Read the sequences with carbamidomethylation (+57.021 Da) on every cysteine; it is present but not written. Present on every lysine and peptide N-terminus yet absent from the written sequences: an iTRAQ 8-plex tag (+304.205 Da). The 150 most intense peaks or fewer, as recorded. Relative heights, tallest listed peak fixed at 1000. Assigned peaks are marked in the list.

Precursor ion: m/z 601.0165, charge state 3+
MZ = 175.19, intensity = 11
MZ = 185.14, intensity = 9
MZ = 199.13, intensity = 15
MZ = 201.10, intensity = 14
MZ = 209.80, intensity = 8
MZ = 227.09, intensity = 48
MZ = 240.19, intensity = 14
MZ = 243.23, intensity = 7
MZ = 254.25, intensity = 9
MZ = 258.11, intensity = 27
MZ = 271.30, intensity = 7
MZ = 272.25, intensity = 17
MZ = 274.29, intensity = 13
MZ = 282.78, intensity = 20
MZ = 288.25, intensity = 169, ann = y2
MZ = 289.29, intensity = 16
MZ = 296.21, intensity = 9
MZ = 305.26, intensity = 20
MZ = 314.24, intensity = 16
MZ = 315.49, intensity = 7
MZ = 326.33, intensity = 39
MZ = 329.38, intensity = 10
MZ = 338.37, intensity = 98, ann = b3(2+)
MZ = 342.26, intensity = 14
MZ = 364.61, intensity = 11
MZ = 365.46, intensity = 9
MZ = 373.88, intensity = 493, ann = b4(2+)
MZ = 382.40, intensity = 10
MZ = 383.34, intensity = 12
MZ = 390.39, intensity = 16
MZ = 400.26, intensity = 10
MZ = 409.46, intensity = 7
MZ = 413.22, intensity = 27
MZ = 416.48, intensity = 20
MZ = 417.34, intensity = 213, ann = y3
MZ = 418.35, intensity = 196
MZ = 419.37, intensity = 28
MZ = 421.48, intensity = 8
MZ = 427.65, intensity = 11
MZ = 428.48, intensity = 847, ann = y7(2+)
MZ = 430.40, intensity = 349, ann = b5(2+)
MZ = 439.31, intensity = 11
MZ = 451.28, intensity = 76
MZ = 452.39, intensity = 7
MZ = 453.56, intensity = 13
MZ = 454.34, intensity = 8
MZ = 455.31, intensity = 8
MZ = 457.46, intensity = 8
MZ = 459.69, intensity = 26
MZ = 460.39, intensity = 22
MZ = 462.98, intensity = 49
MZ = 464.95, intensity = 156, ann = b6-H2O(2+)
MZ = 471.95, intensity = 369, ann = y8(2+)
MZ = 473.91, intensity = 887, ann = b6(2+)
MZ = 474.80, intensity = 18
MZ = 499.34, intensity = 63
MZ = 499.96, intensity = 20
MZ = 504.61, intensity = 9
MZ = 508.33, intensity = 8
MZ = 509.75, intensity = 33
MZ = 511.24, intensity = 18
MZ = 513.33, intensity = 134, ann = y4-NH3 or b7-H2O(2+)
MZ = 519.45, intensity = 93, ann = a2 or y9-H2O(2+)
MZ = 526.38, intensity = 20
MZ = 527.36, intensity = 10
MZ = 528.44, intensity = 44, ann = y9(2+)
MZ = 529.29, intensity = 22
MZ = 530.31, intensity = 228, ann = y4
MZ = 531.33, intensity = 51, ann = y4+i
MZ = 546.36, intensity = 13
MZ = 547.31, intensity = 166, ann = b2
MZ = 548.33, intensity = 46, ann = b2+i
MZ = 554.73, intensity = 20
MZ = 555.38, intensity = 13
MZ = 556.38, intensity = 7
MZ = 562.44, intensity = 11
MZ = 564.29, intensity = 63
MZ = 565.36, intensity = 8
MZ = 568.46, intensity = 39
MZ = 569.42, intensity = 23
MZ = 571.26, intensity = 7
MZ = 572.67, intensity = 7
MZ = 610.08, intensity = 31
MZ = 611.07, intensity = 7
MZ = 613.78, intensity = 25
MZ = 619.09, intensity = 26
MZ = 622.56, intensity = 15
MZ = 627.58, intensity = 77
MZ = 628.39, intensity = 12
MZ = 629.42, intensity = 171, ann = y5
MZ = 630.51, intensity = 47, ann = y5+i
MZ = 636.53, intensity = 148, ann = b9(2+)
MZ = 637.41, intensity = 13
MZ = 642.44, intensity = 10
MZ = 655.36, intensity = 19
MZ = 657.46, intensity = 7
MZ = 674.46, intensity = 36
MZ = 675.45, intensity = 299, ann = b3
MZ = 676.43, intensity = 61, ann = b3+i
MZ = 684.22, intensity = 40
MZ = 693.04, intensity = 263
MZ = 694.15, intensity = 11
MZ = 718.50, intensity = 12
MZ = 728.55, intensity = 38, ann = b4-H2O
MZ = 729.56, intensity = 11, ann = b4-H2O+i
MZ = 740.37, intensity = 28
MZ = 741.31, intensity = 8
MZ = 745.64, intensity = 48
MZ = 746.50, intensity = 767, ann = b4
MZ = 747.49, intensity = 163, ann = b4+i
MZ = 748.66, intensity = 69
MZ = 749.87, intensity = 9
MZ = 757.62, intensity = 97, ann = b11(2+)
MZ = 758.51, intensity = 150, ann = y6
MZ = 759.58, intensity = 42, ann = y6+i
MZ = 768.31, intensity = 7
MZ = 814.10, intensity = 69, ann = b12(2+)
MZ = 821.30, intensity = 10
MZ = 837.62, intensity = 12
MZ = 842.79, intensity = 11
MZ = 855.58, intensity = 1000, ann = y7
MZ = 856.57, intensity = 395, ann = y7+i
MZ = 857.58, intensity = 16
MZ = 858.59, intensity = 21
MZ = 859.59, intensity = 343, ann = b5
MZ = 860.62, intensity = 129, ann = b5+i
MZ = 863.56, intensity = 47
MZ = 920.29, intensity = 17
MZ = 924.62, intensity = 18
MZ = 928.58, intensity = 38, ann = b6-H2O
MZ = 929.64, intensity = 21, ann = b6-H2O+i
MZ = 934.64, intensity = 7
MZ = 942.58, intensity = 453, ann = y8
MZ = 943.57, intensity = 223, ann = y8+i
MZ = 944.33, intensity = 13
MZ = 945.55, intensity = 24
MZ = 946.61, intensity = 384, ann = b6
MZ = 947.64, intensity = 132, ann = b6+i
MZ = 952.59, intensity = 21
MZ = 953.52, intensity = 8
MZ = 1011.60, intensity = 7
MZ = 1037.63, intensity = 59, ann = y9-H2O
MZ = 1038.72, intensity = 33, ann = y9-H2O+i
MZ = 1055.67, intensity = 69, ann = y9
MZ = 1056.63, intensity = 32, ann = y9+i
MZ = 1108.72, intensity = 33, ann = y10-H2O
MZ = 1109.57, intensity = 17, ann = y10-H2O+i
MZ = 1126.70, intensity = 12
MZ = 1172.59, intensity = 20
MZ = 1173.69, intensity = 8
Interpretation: LEQALSPEVLELR
Match confidence: 99%
Formula: C73[13C]7H137N20[15N]O25 | Monoisotopic mass: 1800.0300 Da | Mass error: -1.3 ppm | Share of listed intensity explained: 80% | Backbone bonds with an ion: 11 of 12 | From protein: BolA-like protein 1 (Bola1, A0A8I6AAH7) | Residues: 40-52

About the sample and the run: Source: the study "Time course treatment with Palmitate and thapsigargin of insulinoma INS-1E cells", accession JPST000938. The origin of the sample is Rattus rattus. Experimental condition: material: INS-1E insulinoma cells; strain: INS-1E. The digesting enzyme was trypsin. Instrument: LTQ Orbitrap Velos, CID. Fragment m/z values are accurate only to about 0.5.